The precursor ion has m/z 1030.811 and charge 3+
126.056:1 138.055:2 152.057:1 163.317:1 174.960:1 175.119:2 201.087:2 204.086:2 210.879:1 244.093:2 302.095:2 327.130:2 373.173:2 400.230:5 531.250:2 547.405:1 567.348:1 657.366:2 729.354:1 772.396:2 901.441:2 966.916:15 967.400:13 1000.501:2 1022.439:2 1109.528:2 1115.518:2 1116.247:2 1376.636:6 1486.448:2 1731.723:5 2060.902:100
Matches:
1. AESGIDQQTVDDINEVNFDVEDEKPQR, 0.90
Mods: none
Theoretical neutral mass: 3089.4061 Da
Intensity explained: 16%
Bonds covered: 9 of 26
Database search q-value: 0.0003
Observed mass: 3089.411 Da
Ions assigned:
175.119 y1
201.087 b2
327.130 b4-H2O
400.230 y3
657.366 y5
729.354 y12-H2O++
772.396 y6
901.441 y7
1000.501 y8
1115.518 y9
1376.636 y11

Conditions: Organism: Apis mellifera. The digesting enzyme was trypsin. Tandem mass spectra were obtained on Q Exactive.